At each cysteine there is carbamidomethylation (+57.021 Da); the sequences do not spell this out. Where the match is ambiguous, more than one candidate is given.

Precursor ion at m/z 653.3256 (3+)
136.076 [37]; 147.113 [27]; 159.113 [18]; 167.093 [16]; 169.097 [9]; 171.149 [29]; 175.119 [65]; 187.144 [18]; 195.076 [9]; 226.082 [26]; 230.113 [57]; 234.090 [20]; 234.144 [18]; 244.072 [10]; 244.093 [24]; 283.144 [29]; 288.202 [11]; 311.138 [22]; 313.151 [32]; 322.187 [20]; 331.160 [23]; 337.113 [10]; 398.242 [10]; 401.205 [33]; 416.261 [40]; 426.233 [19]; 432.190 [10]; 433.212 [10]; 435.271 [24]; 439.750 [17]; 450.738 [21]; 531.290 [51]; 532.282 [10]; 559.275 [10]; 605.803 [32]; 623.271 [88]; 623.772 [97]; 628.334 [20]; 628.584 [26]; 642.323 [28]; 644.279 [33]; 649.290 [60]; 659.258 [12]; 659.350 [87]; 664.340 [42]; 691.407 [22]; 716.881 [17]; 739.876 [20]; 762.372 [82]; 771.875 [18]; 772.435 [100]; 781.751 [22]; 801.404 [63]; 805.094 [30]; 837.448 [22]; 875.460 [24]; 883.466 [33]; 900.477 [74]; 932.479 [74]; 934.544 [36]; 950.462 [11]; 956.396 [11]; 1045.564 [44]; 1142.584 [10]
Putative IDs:
1. TQTLDQENQQLQDQLR, 99%
Modified residues: none; Formula: C79H132N26O32; Precursor mass error: +2.5 ppm; Intensity explained: 32%; Cleavages seen: 11 of 15; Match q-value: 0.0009; Source protein: Kinesin-like protein KIFC1 (KIFC1, Q9BW19); Taxon: Homo sapiens
Annotated peaks:
* 175.119 = y1
* 288.202 = y2
* 416.261 = y3
* 531.290 = y4
* 659.350 = y5
* 772.435 = y6
* 900.477 = y7
* 1142.584 = y9
* 230.113 = b2
* 331.160 = b3
* 559.275 = b5
* 642.323 = y5-NH3
* 883.466 = y7-NH3
* 313.151 = b3-H2O
* 426.233 = b4-H2O

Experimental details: Species of origin: Homo sapiens. Recorded for this sample: strain: HEK293T; material: cells; treatment: paclitaxel (mitotic arrest); time: mitosis; medium: DMEM with 10% fetal bovine serum; extract: anti-FLAG immunoprecipitation, in-gel digest. Peptides were generated by digestion with trypsin. Acquisition details: instrument Q Exactive HF, fragmentation HCD.